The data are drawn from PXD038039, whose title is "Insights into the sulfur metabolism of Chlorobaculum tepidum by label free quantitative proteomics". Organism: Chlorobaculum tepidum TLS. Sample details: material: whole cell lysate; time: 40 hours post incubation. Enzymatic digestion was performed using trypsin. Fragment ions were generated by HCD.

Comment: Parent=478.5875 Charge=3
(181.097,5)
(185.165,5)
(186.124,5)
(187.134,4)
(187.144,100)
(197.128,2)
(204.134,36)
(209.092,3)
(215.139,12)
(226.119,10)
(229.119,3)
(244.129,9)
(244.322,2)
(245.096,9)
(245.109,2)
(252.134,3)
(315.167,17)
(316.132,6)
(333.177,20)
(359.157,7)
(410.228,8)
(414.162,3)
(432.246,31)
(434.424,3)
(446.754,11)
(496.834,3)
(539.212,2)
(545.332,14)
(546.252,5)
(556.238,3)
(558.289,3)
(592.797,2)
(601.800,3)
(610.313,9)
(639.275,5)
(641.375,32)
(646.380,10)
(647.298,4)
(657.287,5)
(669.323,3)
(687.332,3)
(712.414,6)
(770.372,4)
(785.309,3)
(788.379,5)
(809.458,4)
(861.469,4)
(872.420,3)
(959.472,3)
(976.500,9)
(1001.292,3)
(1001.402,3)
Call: TIDKDNTTIVEGK [high, 99%]
Calculated mass: 1432.7409 Da
Share of listed intensity explained: 66%
Bonds covered: 9 of 12
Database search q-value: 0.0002
From protein: Chaperonin GroEL (groEL, Q8KF02)
Cleavage: one end was not made by the enzyme
Explained peaks: [(186.124, "y(2)-H2O"), (187.144, "a(2)"), (197.128, "b(2)-H2O"), (204.134, "y(2)"), (215.139, "b(2)"), (229.119, "internal ID"), (244.129, "internal DK"), (315.167, "y(3)-H2O"), (333.177, "y(3)"), (359.157, "internal DKD"), (432.246, "y(4)"), (545.332, "y(5)"), (601.800, "y(11)-NH3++"), (610.313, "y(11)++"), (646.380, "y(6)"), (669.323, "b(6)-H2O"), (687.332, "b(6)"), (770.372, "b(7)-H2O"), (788.379, "b(7)"), (861.469, "y(8)"), (959.472, "y(9)-NH3"), (976.500, "y(9)")]